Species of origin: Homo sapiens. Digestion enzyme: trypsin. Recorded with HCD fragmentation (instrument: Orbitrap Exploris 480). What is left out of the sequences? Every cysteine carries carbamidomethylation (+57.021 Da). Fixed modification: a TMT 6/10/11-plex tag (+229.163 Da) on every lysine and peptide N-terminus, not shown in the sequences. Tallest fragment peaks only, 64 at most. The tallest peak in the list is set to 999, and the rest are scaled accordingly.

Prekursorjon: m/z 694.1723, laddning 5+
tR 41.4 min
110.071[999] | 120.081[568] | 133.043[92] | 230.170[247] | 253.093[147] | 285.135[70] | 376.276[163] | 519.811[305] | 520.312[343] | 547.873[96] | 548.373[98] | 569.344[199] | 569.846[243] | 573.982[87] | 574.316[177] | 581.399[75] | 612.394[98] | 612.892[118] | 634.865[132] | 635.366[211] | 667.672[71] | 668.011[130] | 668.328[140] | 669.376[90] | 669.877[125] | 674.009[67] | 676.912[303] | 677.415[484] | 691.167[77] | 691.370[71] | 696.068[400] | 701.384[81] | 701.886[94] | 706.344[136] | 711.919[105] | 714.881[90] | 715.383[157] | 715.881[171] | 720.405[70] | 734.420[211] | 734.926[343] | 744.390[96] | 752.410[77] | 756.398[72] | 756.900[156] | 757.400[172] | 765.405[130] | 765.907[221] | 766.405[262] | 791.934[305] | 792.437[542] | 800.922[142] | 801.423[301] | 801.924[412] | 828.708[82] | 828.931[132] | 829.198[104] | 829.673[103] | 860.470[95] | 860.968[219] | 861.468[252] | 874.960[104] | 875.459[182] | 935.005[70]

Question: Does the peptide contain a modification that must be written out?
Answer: The answer is yes: deamidation on N16.

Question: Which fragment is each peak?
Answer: 376.276 y1 +K | 547.873 y5^2 | 612.394 y6^2 +E | 676.912 y7^2 +E | 734.420 y8^2 +N[Deamidated] | 791.934 y9^2 +D | 860.470 y10^2 +H | 573.982 y10^3 | 519.811 b7^2 | 569.344 b8^2 +V | 634.865 b9^2 +M | 714.881 b10^2 +C | 765.405 b11^2 +T | 800.922 b12^2 +A | 581.399 b3-NH3 | 756.398 b11-H2O^2 | 110.071 imm. H | 120.081 imm. F | 133.043 imm. C(cam) | 230.170 cleaved tag | 520.312 b7^2 iso1 | 548.373 y5^2 iso1 | 569.846 b8^2 iso1 | 574.316 y10^3 iso1 | 612.892 y6^2 iso1 | 677.415 y7^2 iso1 | 734.926 y8^2 iso1 | 765.907 b11^2 iso1 | 766.405 b11^2 iso2 | 792.437 y9^2 iso1

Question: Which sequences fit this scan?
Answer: LVRPEVDVMCTAFHDN[Deamidated]EETFLKK
Estimated probability: 95%

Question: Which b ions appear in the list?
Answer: b7, b8, b9, b10, b11 and b12.

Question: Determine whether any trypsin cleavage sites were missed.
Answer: Yes, 1; the enzyme did not cut after K22.

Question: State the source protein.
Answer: Albumin (ALB, P02768), residues 139 to 161.

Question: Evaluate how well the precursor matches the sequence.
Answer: Computed m/z 694.1722, giving +0.2 ppm error.